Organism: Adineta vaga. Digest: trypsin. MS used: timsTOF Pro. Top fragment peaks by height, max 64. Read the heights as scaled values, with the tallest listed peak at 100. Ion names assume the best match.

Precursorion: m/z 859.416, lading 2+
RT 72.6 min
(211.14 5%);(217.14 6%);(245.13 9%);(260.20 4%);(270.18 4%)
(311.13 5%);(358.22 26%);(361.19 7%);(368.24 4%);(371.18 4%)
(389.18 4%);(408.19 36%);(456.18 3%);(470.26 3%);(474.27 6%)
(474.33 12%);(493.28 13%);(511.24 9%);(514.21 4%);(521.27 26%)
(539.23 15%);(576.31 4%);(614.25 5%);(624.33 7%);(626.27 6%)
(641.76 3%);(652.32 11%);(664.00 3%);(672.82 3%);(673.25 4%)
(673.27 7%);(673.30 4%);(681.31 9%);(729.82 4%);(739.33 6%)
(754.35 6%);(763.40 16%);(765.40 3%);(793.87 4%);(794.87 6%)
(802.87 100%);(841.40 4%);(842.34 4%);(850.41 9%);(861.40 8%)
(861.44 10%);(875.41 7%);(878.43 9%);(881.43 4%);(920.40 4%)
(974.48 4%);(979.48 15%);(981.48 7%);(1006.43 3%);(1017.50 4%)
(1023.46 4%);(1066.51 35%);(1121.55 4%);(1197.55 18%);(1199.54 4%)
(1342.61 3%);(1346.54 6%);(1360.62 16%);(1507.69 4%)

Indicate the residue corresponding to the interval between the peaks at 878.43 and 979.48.
The spacing comes out at 101.05. That corresponds to threonine (T), residue mass 101.05.

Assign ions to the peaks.
- 802.87: y13^2
- 408.19: internal PFY
- 1066.51: y9
- 521.27: b4
- 358.22: b3
- 1197.55: y10
- 763.40: y6
- 1360.62: y11
- 979.48: y8
- 539.23: internal PFYM
- 493.28: a4
- 474.33: y4
- 652.32: b5
- 245.13: internal PF
- 850.41: p-H2O^2
- 878.43: y7
- 861.40: y7-NH3
- 624.33: a5
- 217.14: internal PF-CO
- 626.27: internal PFYMS
- 754.35: y12^2
- 211.14: b2
- 793.87: y13-H2O^2
- 1507.69: y12
- 260.20: y2
- 1342.61: y11-H2O

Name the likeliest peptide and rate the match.
IPFYMSTDC(+57.02)ETLLK
Reliability: 99%

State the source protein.
non-specific serine/threonine protein kinase (EDS130_LOCUS7261, A0A813W2L5, Adineta ricciae), residues 297 to 310; number of other genes with the same peptide: 16.

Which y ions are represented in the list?
y2, y4, y6, y7, y8, y9, y10, y11, y12 and y13.